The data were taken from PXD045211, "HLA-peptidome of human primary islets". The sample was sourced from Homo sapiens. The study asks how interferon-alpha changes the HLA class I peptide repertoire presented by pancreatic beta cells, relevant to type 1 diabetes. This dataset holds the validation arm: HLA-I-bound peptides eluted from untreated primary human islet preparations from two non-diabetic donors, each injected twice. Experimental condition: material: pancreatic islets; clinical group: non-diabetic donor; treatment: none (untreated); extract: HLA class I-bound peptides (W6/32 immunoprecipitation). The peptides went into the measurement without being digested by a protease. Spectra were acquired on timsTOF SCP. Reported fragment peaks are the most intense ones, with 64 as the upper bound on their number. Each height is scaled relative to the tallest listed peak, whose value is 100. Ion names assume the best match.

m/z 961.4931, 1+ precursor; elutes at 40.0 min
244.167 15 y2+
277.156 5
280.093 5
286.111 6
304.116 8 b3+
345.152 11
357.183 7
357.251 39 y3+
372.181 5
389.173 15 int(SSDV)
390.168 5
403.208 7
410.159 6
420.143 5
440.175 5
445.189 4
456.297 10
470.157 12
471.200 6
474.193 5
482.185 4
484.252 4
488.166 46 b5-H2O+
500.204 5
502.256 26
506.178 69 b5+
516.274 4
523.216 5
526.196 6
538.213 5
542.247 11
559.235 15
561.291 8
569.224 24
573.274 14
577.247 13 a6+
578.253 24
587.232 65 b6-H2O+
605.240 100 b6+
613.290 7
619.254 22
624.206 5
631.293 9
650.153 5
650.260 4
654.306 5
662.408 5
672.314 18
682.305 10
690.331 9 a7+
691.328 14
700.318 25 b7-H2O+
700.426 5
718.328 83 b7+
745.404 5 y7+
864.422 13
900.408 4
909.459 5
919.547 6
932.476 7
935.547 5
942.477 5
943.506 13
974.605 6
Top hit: SESSDVLPK - 99%
Mods: none
Chemical formula: C40H68N10O17
Error: +9.8 ppm
Explained intensity: 53%
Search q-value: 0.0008
Protein match: Keratin, type II cytoskeletal 8 (KRT8, P05787)
Neutral mass: 960.486 Da
Order not shown by the fragments: S1-E2, S4-D5, P8-K9